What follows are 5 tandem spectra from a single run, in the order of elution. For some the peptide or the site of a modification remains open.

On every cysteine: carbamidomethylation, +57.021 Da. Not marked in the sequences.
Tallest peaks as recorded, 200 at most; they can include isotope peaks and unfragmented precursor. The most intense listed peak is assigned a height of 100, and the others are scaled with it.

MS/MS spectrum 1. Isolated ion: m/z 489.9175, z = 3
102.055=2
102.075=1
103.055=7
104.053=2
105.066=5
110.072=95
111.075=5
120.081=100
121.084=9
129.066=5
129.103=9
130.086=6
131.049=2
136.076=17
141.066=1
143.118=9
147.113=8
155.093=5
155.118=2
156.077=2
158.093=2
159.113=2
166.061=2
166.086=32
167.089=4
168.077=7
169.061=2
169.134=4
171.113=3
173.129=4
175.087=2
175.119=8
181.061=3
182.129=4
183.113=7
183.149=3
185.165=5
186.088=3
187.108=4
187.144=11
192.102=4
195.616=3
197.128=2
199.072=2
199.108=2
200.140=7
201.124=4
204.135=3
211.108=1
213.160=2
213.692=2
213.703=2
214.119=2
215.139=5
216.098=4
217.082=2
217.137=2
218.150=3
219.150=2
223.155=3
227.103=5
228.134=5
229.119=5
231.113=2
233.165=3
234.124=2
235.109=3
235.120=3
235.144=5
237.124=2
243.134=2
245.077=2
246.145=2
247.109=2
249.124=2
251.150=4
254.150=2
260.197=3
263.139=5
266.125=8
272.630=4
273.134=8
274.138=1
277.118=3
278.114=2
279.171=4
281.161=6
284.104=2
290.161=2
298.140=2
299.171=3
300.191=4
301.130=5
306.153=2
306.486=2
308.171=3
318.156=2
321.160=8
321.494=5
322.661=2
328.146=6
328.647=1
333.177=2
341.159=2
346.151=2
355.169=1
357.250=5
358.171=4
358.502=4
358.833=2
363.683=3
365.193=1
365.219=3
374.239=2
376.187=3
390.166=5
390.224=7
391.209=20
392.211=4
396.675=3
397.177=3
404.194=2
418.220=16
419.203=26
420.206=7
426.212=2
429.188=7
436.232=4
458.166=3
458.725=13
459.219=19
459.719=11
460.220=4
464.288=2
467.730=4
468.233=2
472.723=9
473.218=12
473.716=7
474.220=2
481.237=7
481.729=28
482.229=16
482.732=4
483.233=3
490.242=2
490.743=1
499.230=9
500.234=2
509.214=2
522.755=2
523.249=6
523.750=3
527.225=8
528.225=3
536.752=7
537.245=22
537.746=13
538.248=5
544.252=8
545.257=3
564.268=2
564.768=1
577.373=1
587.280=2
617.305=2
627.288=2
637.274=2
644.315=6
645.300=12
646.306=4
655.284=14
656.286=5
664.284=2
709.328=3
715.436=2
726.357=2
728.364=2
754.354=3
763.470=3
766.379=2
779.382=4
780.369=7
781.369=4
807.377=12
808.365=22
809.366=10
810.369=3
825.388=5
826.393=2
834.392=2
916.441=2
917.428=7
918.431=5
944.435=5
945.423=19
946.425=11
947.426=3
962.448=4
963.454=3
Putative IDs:
1. QGIHPEYHQVIF [99%]
Modified residues: none
Molecular formula: C69H98N18O18
Source protein: Large ribosomal subunit protein bL31B (rpmE2, P66195)
Measured neutral mass: 1466.731 Da
Annotated peaks: 102.055 -> immonium E, 110.072 -> immonium H, 111.075 -> immonium H iso1, 120.081 -> immonium F, 121.084 -> immonium F iso1, 136.076 -> immonium Y, 143.118 -> int(GI-CO), 158.093 -> a2, 166.086 -> y1, 167.089 -> y1 iso1, 168.077 -> b2-H2O, 169.061 -> b2-NH3, 171.113 -> int(GI), 185.165 -> int(VI-CO), 186.088 -> b2, 199.108 -> int(PE-CO), 200.140 -> int(QV-CO), 213.160 -> int(VI), 223.155 -> int(IH-CO), 227.103 -> int(PE), 228.134 -> int(QV), 235.120 -> int(HP), 251.150 -> int(IH), 266.125 -> int(HQ), 273.134 -> int(YH-CO), 274.138 -> int(YH-CO) iso1, 279.171 -> y2, 281.161 -> b3-H2O, 299.171 -> b3, 301.130 -> int(YH), 308.171 -> int(GIH), 322.661 -> b6-H2O²⁺, 365.193 -> int(HQV), 390.166 -> int(PEY), 404.194 -> b7-H2O²⁺, 418.220 -> b4-H2O, 419.203 -> b4-NH3, 420.206 -> b4-NH3 iso1, 429.188 -> int(YHQ), 436.232 -> b4, 472.723 -> b8-H2O²⁺, 473.218 -> b8-NH3²⁺, 473.716 -> b8-NH3²⁺ iso1, 474.220 -> b8-NH3²⁺ iso2, 481.729 -> b8²⁺, 482.229 -> b8²⁺ iso1, 482.732 -> b8²⁺ iso2, 483.233 -> b8²⁺ iso3, 527.225 -> int(HPEY), 528.225 -> int(HPEY) iso1, 536.752 -> b9-H2O²⁺, 537.245 -> b9-NH3²⁺, 537.746 -> b9-NH3²⁺ iso1, 538.248 -> b9-NH3²⁺ iso2, 644.315 -> b6-H2O, 645.300 -> b6-NH3, 646.306 -> b6-NH3 iso1, 655.284 -> int(PEYHQ), 656.286 -> int(PEYHQ) iso1, 754.354 -> int(PEYHQV), 807.377 -> b7-H2O, 808.365 -> b7-NH3, 809.366 -> b7-NH3 iso1, 810.369 -> b7-NH3 iso2, 825.388 -> b7, 826.393 -> b7 iso1, 944.435 -> b8-H2O, 945.423 -> b8-NH3, 946.425 -> b8-NH3 iso1, 947.426 -> b8-NH3 iso2, 962.448 -> b8, 963.454 -> b8 iso1

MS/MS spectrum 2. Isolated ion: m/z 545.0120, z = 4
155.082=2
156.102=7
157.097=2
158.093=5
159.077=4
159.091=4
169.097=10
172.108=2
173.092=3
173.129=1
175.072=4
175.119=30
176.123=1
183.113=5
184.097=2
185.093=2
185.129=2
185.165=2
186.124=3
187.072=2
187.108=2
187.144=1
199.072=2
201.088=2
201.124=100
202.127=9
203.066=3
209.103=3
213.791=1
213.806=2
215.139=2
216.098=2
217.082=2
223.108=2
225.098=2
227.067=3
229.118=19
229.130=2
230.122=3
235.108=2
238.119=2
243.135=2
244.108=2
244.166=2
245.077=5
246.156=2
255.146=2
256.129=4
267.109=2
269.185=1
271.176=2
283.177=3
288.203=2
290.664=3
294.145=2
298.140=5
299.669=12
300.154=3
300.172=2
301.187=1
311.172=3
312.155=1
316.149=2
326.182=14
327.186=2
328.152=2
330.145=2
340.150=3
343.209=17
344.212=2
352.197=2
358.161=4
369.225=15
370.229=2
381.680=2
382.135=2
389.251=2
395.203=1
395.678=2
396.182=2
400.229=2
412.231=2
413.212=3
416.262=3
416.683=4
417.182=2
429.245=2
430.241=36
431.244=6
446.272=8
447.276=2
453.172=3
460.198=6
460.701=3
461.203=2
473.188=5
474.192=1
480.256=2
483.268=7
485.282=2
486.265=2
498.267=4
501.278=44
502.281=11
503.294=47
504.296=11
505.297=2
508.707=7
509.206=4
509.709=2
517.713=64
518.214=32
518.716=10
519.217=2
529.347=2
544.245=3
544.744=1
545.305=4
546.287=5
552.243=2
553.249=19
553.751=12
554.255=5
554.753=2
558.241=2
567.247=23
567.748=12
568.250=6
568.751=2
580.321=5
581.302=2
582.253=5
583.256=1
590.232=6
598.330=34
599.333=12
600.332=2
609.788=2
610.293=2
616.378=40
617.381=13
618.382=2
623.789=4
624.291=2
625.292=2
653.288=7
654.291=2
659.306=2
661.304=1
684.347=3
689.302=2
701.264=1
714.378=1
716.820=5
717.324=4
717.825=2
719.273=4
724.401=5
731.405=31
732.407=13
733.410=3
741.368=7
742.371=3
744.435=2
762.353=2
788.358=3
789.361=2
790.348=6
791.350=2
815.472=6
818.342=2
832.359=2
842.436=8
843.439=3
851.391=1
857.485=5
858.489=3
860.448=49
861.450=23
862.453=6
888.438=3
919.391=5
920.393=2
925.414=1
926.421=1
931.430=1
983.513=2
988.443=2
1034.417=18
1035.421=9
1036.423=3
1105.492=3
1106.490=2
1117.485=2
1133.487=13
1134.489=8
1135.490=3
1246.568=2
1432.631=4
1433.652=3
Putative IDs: unassigned
Measured neutral mass: 2176.019 Da

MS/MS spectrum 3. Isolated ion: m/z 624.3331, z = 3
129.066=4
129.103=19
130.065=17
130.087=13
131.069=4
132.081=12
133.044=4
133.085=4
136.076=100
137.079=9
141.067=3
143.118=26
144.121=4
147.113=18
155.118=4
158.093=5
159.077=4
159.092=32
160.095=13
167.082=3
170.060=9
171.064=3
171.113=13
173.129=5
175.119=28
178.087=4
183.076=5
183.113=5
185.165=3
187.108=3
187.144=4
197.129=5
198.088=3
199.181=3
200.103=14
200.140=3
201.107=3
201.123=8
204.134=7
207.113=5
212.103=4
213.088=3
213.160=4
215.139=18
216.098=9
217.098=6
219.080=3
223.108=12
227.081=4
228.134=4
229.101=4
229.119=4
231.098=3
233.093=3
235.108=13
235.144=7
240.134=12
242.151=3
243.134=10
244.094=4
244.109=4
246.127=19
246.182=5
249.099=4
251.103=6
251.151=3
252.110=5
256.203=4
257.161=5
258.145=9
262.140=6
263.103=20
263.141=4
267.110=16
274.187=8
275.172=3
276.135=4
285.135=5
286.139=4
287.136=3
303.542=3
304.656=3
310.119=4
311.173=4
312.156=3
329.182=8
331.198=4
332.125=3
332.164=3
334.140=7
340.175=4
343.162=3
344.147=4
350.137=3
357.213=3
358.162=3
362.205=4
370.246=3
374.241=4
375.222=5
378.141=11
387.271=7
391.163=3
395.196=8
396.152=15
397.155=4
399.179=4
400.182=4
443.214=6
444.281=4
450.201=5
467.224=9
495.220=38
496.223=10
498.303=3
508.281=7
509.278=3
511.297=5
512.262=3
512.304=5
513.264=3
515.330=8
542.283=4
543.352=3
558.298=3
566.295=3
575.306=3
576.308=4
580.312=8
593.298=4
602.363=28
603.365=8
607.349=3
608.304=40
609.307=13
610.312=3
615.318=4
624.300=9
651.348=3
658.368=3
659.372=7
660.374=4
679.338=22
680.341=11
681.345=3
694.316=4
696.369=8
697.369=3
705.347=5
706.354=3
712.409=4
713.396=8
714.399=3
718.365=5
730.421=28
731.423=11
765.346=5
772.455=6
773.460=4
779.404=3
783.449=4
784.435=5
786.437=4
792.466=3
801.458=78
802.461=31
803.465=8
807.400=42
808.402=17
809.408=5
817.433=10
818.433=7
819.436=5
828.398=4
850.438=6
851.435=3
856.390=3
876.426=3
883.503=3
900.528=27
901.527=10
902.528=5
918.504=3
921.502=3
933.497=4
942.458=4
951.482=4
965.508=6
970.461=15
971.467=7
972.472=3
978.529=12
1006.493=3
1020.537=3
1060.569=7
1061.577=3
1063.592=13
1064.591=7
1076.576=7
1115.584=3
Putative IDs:
1. HEEVIAQYVAQSQIVR at M+1 [99%]
Modified residues: none
Molecular formula: C82H132N24O26
Measured neutral mass: 1869.977 Da (M+1 peak)
Annotated peaks: 136.076 -> immonium Y, 137.079 -> immonium Y iso1, 143.118 -> int(VA-CO), 144.121 -> int(VA-CO) iso1, 158.093 -> y1-NH3, 171.113 -> int(VA), 175.119 -> y1, 185.165 -> int(VI-CO), 198.088 -> int(QS-H2O), 200.103 -> int(AQ), 201.107 -> int(AQ) iso1, 201.123 -> int(EV-CO), 213.160 -> int(VI), 216.098 -> int(QS), 229.119 -> int(EV), 235.144 -> int(YV-CO), 242.151 -> int(QI), 249.099 -> b2-H2O, 257.161 -> y2-NH3, 263.141 -> int(YV), 267.110 -> b2, 274.187 -> y2, 287.136 -> int(AQS), 304.656 -> b5²⁺, 311.173 -> int(SQI-H2O), 329.182 -> int(SQI), 340.175 -> b6²⁺, 358.162 -> int(EEV), 370.246 -> y3-NH3, 378.141 -> b3-H2O, 387.271 -> y3, 395.196 -> b7-H2O²⁺, 396.152 -> b3, 397.155 -> b3 iso1, 467.224 -> a4, 495.220 -> b4, 496.223 -> b4 iso1, 498.303 -> y4-NH3, 515.330 -> y4, 580.312 -> a5, 602.363 -> y5, 603.365 -> y5 iso1, 608.304 -> b5, 609.307 -> b5 iso1, 610.312 -> b5 iso2, 651.348 -> a6, 679.338 -> b6, 680.341 -> b6 iso1, 681.345 -> b6 iso2, 712.409 -> y6-H2O, 713.396 -> y6-NH3, 714.399 -> y6-NH3 iso1, 730.421 -> y6, 731.423 -> y6 iso1, 779.404 -> a7, 783.449 -> y7-H2O, 784.435 -> y7-NH3, 801.458 -> y7, 802.461 -> y7 iso1, 803.465 -> y7 iso2, 807.400 -> b7, 808.402 -> b7 iso1, 809.408 -> b7 iso2, 883.503 -> y8-NH3, 900.528 -> y8, 901.527 -> y8 iso1, 902.528 -> y8 iso2, 970.461 -> b8, 971.467 -> b8 iso1, 972.472 -> b8 iso2, 1063.592 -> y9, 1064.591 -> y9 iso1

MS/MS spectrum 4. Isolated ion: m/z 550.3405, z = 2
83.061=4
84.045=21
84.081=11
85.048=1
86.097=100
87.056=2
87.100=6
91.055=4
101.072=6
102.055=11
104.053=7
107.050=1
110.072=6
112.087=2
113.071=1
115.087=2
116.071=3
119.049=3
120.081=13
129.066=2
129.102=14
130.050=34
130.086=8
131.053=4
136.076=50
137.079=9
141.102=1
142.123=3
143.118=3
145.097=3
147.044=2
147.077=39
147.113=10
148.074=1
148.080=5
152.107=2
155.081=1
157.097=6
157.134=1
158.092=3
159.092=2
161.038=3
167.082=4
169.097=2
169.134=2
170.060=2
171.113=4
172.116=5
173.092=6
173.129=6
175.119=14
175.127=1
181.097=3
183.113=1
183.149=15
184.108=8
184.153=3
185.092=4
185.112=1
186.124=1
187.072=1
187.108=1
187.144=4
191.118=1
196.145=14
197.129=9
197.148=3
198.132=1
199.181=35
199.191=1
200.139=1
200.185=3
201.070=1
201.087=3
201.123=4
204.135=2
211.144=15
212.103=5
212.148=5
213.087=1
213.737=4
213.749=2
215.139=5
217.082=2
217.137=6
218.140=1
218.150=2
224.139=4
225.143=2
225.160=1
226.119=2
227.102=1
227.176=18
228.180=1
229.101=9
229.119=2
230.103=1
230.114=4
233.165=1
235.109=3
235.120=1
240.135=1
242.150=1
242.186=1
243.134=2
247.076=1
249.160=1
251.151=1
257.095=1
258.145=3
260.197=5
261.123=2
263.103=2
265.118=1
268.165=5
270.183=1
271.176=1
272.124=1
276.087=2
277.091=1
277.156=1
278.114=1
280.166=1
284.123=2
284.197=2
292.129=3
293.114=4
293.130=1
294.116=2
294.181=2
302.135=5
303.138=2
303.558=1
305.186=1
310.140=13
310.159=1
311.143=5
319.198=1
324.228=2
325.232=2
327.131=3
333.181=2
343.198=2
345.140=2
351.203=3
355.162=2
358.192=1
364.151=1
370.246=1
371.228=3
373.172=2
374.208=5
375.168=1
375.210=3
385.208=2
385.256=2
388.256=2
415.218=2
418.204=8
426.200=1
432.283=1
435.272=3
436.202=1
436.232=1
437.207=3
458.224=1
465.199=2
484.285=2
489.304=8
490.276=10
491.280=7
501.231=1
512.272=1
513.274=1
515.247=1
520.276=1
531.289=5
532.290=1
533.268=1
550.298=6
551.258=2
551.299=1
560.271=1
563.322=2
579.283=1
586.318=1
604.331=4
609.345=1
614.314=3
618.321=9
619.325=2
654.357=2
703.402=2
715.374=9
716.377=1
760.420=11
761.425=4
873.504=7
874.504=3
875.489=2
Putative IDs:
1. ILLGVDTQLK [95%]
Modified residues: none
Molecular formula: C50H90N12O15
Measured neutral mass: 1098.666 Da
Annotated peaks: 84.045 -> immonium Q-NH3, 84.081 -> immonium K-NH3, 85.048 -> immonium Q-NH3 iso1, 86.097 -> immonium L/I, 87.100 -> immonium L/I iso1, 101.072 -> immonium Q, 129.102 -> y1-H2O, 130.086 -> y1-NH3, 147.113 -> y1, 199.181 -> a2, 200.185 -> a2 iso1, 227.176 -> b2, 228.180 -> b2 iso1, 242.186 -> y2-H2O, 260.197 -> y2, 270.183 -> int(LGV), 272.124 -> int(GVD), 284.197 -> int(LLG), 327.131 -> int(DTQ-H2O), 343.198 -> y6-H2O²⁺, 345.140 -> int(DTQ), 370.246 -> y3-H2O, 371.228 -> y3-NH3, 373.172 -> int(GVDT), 385.208 -> int(LGVD), 388.256 -> y3, 458.224 -> int(DTQL), 489.304 -> y4, 586.318 -> y5-H2O, 604.331 -> y5, 703.402 -> y6, 760.420 -> y7, 761.425 -> y7 iso1, 873.504 -> y8, 874.504 -> y8 iso1

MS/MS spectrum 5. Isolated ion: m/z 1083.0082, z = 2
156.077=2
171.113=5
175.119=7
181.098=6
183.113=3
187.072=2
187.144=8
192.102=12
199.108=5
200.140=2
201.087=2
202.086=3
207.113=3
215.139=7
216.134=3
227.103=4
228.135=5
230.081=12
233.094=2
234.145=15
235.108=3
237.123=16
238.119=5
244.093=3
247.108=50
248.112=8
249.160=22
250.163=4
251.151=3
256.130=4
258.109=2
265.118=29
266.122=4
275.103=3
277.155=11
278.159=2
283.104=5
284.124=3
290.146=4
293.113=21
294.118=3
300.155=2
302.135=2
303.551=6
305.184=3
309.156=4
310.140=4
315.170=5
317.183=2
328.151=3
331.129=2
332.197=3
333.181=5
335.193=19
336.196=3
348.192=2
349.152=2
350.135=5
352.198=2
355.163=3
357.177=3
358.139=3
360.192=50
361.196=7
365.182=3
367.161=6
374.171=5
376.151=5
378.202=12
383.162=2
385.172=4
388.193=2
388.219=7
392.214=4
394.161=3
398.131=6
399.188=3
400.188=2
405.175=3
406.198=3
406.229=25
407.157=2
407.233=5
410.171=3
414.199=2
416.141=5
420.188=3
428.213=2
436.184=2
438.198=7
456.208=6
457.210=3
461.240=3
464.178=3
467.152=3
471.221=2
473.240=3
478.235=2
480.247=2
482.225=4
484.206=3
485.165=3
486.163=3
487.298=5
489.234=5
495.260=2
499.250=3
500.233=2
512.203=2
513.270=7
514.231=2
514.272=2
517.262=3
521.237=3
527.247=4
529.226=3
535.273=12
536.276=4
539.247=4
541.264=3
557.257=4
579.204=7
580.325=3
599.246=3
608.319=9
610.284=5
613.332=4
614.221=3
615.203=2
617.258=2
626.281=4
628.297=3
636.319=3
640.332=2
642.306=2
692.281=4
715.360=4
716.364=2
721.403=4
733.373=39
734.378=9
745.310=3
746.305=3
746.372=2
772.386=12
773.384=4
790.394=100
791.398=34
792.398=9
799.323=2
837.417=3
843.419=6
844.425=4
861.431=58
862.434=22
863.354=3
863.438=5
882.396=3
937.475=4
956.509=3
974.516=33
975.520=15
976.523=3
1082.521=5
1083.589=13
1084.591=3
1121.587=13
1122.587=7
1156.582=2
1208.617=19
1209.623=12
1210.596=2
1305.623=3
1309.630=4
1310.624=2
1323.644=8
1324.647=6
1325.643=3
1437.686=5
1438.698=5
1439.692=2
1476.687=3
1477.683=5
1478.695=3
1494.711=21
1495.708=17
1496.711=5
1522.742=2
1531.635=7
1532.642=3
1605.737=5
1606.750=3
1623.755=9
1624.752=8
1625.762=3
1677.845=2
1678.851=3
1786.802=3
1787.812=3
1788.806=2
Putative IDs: unassigned
Measured neutral mass: 2164.002 Da

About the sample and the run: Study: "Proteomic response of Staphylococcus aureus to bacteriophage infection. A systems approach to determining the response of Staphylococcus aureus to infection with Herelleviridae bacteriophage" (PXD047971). In terms of species, the sample is from Staphylococcus aureus. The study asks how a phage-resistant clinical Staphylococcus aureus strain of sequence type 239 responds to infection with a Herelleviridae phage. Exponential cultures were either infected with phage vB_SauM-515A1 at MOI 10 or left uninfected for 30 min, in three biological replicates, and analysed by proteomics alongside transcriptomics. Conditions of this sample: strain: SA191REV (sequence type 239); material: cells; medium: LB. The digesting enzyme was trypsin. Measured on Q Exactive HF.